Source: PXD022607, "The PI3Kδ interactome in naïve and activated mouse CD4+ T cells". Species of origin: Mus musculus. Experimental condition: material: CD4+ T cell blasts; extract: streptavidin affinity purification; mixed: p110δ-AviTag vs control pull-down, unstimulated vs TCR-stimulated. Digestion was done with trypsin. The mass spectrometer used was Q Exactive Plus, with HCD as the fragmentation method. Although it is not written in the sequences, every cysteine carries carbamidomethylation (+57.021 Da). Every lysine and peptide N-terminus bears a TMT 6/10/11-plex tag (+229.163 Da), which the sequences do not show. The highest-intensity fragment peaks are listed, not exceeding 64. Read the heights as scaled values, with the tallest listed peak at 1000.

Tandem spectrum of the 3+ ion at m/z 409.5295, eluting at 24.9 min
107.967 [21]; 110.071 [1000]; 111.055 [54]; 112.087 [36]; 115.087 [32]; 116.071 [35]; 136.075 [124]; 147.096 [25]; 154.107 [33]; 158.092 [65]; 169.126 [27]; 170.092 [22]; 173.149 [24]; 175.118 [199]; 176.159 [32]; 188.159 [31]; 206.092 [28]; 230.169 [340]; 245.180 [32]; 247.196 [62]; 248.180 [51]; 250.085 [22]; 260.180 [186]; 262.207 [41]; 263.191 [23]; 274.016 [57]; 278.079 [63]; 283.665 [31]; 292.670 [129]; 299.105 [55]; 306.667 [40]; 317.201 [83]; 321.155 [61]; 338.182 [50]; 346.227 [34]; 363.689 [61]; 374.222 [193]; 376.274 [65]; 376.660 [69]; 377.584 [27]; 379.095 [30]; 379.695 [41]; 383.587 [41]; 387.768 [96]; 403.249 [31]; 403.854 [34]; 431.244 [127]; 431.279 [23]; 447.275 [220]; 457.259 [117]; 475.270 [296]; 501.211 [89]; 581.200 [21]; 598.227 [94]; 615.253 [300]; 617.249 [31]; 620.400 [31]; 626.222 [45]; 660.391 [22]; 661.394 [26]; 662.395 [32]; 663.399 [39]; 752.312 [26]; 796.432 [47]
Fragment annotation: 175.118 (y1+ +R), 338.182 (y2+ +Y), 501.211 (y3+ +M[+31.9898]), 615.253 (y4+ +N), 752.312 (y5+ +H), 376.660 (y5++), 317.201 (b1+ +S), 374.222 (b2+ +G), 475.270 (b3+ +T), 306.667 (b4++ +H), 363.689 (b5++ +N), 158.092 (y1-NH3+), 321.155 (y2-NH3+), 598.227 (y4-NH3+), 457.259 (b3-H2O+), 346.227 (a2+), 447.275 (a3+), 403.854 (precursor-NH3+++), 250.085 (internal-NM[+31.9898]-CO), 278.079 (internal-NM[+31.9898]), 110.071 (H immonium), 112.087 (R-NH3 immonium), 136.075 (Y immonium), 230.169 (cleaved tag)
Best hit: SGTHNM[+31.9898]YR
Probability correct: 0.90
Other candidates: none found
Monoisotopic mass: 1225.5713 Da; Mass error: -3.7 ppm; Intensity explained: 67%; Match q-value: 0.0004; Source protein: Large ribosomal subunit protein eL20 (Rpl18a, P62717); Protein positions: 88-95; Observed mass: 1225.567 Da